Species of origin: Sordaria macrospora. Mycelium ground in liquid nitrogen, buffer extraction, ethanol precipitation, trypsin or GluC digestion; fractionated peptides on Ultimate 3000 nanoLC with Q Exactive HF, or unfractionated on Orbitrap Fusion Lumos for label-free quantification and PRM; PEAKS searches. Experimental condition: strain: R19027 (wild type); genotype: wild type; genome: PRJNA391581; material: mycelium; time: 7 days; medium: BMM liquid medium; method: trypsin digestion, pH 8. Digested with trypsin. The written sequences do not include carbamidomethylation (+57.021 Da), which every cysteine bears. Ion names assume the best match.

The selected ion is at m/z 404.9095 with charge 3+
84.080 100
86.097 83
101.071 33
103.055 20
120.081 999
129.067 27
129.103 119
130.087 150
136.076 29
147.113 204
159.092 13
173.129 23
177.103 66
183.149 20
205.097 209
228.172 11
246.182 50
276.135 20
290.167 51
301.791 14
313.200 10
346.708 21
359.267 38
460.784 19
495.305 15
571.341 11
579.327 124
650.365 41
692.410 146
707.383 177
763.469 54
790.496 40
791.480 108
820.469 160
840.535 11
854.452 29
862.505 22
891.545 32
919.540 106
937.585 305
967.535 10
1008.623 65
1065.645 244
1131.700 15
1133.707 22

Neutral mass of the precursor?
(m/z − 1.00728) × 3 = 1211.707 Da.

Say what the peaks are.
84.080  immonium K-NH3
86.097  immonium L/I
101.071  GA-CO internal
120.081  immonium F
129.067  GA internal
129.103  y1-H2O
130.087  y1-NH3
147.113  y1
177.103  a2
205.097  b2
228.172  y2-H2O
246.182  y2
276.135  b3
313.200  y8^3+
359.267  y3
460.784  y8-NH3^2+
571.341  y5
579.327  PIRPD internal
692.410  PIRPDI internal
840.535  y7
854.452  b8
937.585  y8
967.535  b9
1008.623  y9
1065.645  y10

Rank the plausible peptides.
1. FGAPIRPDIVK: 0.99